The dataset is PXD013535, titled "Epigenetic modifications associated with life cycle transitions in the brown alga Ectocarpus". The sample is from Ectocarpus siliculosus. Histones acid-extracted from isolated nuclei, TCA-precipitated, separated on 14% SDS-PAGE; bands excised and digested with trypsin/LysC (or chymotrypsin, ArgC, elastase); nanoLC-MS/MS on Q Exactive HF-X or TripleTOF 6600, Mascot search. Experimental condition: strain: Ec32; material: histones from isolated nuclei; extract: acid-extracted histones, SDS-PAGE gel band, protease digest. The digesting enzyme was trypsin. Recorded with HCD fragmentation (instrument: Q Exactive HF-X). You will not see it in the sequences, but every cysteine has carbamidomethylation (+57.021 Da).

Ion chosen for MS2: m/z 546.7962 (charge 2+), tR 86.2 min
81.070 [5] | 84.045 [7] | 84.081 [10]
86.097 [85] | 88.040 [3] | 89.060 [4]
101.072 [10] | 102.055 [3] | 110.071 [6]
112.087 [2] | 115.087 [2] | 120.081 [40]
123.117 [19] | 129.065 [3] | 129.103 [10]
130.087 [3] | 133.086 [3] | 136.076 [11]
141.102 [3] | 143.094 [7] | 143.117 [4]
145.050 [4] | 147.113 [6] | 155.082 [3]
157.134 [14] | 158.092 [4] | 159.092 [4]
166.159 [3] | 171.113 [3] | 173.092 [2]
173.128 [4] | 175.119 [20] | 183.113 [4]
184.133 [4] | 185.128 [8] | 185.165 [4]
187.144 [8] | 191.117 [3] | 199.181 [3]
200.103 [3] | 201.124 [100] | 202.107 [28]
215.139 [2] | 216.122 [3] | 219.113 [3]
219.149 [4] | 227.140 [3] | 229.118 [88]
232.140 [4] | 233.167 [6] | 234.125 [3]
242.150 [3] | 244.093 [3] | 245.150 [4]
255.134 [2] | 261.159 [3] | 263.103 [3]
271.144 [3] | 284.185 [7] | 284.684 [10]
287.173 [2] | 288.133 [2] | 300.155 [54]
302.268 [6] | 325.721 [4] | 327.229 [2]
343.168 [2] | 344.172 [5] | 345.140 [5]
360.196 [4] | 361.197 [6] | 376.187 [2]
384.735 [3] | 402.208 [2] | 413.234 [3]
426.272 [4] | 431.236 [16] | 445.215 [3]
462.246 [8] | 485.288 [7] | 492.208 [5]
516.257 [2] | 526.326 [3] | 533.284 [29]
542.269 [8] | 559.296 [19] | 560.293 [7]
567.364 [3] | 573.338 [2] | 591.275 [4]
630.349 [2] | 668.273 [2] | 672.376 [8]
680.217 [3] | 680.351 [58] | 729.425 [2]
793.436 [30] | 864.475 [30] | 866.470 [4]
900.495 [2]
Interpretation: DLALFATWR [99%]
Mods: none; Formula: C52H77N13O13; Calculated monoisotopic mass: 1091.5764 Da; Mass error: +1.3 ppm; Explained intensity: 62%; Neutral mass: 1091.578 Da
Ions assigned:
- 175.119: y1
- 361.197: y2
- 462.246: y3
- 533.284: y4
- 680.351: y5
- 793.436: y6
- 864.475: y7
- 229.118: b2
- 300.155: b3
- 158.092: y1-NH3
- 344.172: y2-NH3
- 445.215: y3-NH3
- 516.257: y4-NH3
- 88.040: a1
- 201.124: a2
- 155.082: int. AT-H2O
- 157.134: int. LA-CO
- 173.092: int. AT
- 185.128: int. LA
- 191.117: int. FA-CO
- 219.113: int. FA
- 233.167: int. LF-CO
- 261.159: int. LF
- 288.133: int. TW
- 86.097: immonium L/I
- 112.087: immonium R-NH3
- 120.081: immonium F
- 159.092: immonium W